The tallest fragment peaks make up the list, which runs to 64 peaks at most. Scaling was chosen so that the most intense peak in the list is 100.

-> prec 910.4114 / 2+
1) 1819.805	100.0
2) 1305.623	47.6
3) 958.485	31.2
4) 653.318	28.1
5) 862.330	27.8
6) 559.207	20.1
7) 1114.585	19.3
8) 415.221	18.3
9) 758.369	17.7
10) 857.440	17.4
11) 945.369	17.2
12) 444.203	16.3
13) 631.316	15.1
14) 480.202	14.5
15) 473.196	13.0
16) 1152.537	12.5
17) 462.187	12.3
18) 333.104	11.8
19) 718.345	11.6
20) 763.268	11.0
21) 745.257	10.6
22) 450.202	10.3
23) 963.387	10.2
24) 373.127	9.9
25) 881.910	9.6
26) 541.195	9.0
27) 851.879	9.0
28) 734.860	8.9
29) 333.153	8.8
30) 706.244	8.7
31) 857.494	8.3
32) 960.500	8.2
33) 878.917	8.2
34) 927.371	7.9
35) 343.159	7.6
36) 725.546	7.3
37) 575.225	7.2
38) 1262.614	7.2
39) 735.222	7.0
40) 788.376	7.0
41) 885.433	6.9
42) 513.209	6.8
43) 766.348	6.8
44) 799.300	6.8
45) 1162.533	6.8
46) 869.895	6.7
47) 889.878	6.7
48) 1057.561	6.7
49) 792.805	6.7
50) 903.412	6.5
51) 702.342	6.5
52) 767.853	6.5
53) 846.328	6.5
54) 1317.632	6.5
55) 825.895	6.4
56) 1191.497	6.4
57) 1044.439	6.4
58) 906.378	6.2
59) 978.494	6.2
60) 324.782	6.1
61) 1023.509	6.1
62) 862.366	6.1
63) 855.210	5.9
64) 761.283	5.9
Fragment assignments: 415.221: y5, 758.369: y8, 857.440: y9, 958.485: y10, 1057.561: y11, 1114.585: y12, 631.316: y13++, 788.376: y15++, 373.127: b3, 559.207: b4, 706.244: b5, 763.268: b6, 862.330: b7, 963.387: b8, 541.195: b4-H2O, 745.257: b6-H2O, 945.369: b8-H2O, 1044.439: b9-H2O, 1819.805: precursor
Suggested sequence: EDQWM(+15.99)GVTVQSQGPGGK
ID confidence: 90%
Calculated mass: 1818.8207 Da
Mass error: -6.8 ppm
Intensity explained: 46%
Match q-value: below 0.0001
Source protein: Integrin alpha-6 (ITGA6, E1BFQ6)
Location: 111-127
Protein's organism: Bos taurus

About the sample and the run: Derived from Bos taurus. Sample details: material: pool of 4 embryos; time: 4-6 cell stage. Proteins were digested with trypsin. Data were collected on timsTOF.